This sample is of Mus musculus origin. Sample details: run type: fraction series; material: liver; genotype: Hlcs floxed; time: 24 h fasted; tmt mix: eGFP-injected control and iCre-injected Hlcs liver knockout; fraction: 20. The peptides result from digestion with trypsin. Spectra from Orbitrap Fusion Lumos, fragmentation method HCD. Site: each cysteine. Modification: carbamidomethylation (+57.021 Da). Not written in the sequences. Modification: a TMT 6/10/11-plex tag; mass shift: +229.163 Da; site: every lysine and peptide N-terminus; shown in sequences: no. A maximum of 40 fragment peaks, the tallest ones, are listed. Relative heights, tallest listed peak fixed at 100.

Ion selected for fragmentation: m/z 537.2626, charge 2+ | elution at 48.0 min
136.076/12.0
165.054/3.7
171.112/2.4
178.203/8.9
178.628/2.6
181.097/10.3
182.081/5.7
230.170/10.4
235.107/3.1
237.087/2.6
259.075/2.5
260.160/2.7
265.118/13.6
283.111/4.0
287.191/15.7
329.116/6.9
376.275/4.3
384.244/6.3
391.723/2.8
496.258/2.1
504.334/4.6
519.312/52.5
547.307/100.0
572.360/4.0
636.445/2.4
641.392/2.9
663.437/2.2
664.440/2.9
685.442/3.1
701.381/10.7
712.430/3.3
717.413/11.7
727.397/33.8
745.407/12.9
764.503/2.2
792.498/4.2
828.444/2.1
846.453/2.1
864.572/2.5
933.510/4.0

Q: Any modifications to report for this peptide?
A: Yes (oxidation on M6).

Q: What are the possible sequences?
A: {"GPYPTM[Oxidation]Y": 0.95}

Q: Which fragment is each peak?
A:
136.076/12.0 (immonium Y)
165.054/3.7 (n/a)
171.112/2.4 (n/a)
178.203/8.9 (n/a)
178.628/2.6 (n/a)
181.097/10.3 (n/a)
182.081/5.7 (y1)
230.170/10.4 (tag ion)
235.107/3.1 (n/a)
237.087/2.6 (n/a)
259.075/2.5 (n/a)
260.160/2.7 (n/a)
265.118/13.6 (y2-CH4SO)
283.111/4.0 (n/a)
287.191/15.7 (b1)
329.116/6.9 (y2)
376.275/4.3 (n/a)
384.244/6.3 (b2)
391.723/2.8 (n/a)
496.258/2.1 (n/a)
504.334/4.6 (n/a)
519.312/52.5 (a3)
547.307/100.0 (b3)
572.360/4.0 (n/a)
636.445/2.4 (n/a)
641.392/2.9 (n/a)
663.437/2.2 (n/a)
664.440/2.9 (n/a)
685.442/3.1 (n/a)
701.381/10.7 (n/a)
712.430/3.3 (n/a)
717.413/11.7 (a5)
727.397/33.8 (b5-H2O)
745.407/12.9 (b5)
764.503/2.2 (n/a)
792.498/4.2 (n/a)
828.444/2.1 (b6-CH4SO)
846.453/2.1 (n/a)
864.572/2.5 (n/a)
933.510/4.0 (n/a)

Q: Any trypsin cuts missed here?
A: Missed cleavages: none.

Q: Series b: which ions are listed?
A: b1, b2, b3 and b5.

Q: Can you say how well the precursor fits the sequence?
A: m/z calculated: 537.2624. Resulting error: +0.4 ppm.